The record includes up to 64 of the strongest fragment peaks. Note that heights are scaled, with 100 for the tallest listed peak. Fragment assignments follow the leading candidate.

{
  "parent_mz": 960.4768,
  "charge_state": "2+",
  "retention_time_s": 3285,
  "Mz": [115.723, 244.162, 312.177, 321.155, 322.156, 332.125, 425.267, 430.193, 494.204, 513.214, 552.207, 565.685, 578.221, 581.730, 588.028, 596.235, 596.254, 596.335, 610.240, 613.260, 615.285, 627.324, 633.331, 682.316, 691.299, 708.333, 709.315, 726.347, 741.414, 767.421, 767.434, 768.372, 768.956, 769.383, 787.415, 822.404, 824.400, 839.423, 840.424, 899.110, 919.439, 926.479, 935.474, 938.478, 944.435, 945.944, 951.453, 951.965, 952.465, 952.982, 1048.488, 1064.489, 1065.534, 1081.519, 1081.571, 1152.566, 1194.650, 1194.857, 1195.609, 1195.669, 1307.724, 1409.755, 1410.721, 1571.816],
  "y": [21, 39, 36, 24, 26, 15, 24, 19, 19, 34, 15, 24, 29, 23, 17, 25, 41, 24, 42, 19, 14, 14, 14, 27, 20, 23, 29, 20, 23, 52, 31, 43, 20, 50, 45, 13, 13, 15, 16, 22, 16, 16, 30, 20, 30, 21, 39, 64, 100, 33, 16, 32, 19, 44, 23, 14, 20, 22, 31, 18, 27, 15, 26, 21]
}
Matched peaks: y(2) +HR = 312.177, y(3) +L = 425.267, y(6) +PDM = 768.372, y(13) = 1571.816, b(4) = 613.260, b(5) +L = 726.347, b(6) +L = 839.423, b(8) +NQ = 1081.519, b(9) +A = 1152.566, b(2)-NH3 = 332.125, b(3)-H2O = 494.204, b(4)-NH3 = 596.235, b(5)-H2O = 708.333, b(5)-NH3 = 709.315, b(6)-NH3 = 822.404, b(7)-H2O = 935.474, b(8)-NH3 = 1064.489, a(2) = 321.155, precursor-H2O^2 = 951.453, precursor-NH3^2 = 951.965, precursor-NH3^2+i = 952.465
Assignment: (cam)-QYYTLLNQAPDMLHR (prob. 0.35)

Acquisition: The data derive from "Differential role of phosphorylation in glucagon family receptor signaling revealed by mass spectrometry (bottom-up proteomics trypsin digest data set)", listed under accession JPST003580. The sample under study is from Homo sapiens. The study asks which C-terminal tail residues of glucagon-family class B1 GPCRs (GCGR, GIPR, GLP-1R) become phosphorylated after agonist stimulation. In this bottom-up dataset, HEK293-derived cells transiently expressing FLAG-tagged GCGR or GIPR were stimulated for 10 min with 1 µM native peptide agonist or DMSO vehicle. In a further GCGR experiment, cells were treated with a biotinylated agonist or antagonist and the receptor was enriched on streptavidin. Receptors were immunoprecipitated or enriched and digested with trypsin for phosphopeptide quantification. Proteins were proteolysed with trypsin.